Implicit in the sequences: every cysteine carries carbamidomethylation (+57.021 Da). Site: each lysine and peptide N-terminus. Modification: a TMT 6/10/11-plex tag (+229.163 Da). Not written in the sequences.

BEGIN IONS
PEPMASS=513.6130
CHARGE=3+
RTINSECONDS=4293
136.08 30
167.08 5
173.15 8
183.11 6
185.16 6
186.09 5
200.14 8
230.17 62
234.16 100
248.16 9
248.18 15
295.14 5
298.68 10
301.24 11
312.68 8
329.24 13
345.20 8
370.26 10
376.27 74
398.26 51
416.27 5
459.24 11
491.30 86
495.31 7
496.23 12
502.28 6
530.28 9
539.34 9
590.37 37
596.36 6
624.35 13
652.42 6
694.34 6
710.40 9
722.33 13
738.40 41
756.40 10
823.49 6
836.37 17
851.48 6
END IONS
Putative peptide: VS[+79.9663]PENLVDK (firm, 99%)
Modified residues: phosphorylation on S2
Precursor mass error: +0.8 ppm
Explained intensity: 59%
Bond coverage: 7 of 8
Source protein: Nuclear receptor corepressor 1 (NCOR1, O75376)
Residues: 2119-2127
Neutral mass: 1537.817 Da
Order taken from the database: P3-E4
Fragment annotation: 230.17 cleaved tag, 301.24 a_1, 329.24 b_1, 376.27 y_1, 398.26 b_2-H3PO4, 491.30 y_2, 495.31 b_3-H3PO4, 496.23 b_2, 590.37 y_3, 624.35 b_4-H3PO4, 694.34 a_4, 722.33 b_4, 738.40 b_5-H3PO4, 836.37 b_5, 851.48 b_6-H3PO4

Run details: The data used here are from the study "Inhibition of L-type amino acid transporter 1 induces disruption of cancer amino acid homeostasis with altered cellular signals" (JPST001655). The material is from Homo sapiens. Protease: trypsin. MS used: Q Exactive.